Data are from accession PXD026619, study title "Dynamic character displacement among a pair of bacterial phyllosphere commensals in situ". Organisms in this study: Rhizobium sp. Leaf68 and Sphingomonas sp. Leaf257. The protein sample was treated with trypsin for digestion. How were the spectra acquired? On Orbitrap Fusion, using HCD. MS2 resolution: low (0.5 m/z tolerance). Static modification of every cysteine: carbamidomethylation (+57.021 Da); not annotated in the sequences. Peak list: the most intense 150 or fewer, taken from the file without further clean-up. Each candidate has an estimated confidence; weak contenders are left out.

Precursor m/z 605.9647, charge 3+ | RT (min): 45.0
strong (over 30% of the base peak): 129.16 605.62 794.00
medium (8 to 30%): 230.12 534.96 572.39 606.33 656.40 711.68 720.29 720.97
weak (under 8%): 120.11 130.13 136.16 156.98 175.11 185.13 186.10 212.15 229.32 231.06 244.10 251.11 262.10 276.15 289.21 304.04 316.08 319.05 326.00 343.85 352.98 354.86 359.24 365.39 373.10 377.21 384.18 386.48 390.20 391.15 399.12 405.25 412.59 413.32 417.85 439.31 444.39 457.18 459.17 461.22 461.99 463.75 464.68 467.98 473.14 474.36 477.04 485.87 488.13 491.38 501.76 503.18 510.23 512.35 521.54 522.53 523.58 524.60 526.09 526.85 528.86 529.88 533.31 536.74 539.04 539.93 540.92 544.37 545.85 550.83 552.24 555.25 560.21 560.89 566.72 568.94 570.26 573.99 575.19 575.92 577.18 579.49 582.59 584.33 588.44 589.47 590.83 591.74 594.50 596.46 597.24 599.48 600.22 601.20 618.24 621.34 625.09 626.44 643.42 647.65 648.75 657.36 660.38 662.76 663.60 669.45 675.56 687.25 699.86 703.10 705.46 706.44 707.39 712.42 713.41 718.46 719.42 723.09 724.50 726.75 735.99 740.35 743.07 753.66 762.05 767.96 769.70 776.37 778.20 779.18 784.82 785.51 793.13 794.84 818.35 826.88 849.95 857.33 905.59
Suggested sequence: TKFQNEFSSWRTER
Confidence: 99%
Modifications: none
Elemental formula: C80H118N24O25
Error: +1.3 ppm
Share of listed intensity explained: 34%
Measured neutral mass: 1814.872 Da
Residues the ladder does not order: F7-E13
Peak identities:
  175.11 y1
  534.96 y8^2+
  599.48 y9^2+
  656.40 y10^2+
  794.00 y12^2+
  572.39 y13^3+
  230.12 b2
  377.21 b3
  212.15 b2-H2O
  359.24 b3-H2O
  711.68 y11-H2O^2+ or y11-NH3^2+
  720.29 y11^2+ or a6
  120.11 immonium F